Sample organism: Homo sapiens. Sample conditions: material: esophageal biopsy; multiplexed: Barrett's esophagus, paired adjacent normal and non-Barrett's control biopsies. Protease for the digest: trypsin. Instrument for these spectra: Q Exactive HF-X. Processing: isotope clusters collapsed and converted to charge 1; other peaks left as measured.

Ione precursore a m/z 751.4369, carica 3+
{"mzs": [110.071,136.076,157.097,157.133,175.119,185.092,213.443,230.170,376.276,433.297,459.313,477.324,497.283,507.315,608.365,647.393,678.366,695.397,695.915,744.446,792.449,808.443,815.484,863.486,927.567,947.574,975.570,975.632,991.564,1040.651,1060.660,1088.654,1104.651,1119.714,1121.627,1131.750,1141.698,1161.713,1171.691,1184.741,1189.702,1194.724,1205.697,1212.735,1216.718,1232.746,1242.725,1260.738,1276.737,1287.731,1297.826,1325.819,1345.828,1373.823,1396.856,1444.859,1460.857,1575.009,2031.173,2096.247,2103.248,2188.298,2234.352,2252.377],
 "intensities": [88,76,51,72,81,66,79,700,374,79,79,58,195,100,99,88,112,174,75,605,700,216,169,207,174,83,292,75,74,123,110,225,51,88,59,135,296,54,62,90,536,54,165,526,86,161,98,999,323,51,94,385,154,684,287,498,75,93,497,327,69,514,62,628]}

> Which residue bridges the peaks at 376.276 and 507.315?
Between the peaks lies a gap of 131.039, matching methionine (M), for which the residue mass is 131.040.

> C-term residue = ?
Residue: lysine (K).

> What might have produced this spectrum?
{"[TMT6plex]-M[Oxidation]QK[TMT6plex]EITALAPSTMK[TMT6plex]": "strong", "[TMT6plex]-MQK[TMT6plex]EITALAP[Oxidation]STMK[TMT6plex]": "very weak"}
These differ only in where the modification sits.

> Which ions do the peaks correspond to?
230.170	cleaved tag
376.276	y1
507.315	y2
608.365	y3
678.366	y4-17
695.397	y4
792.449	y5
863.486	y6
927.567	b4-64
991.564	b4
1040.651	b5-64
1104.651	b5
1141.698	b6-64
1205.697	b6
1212.735	b7-64
1276.737	b7
1325.819	b8-64
1396.856	b9-64
1460.857	b9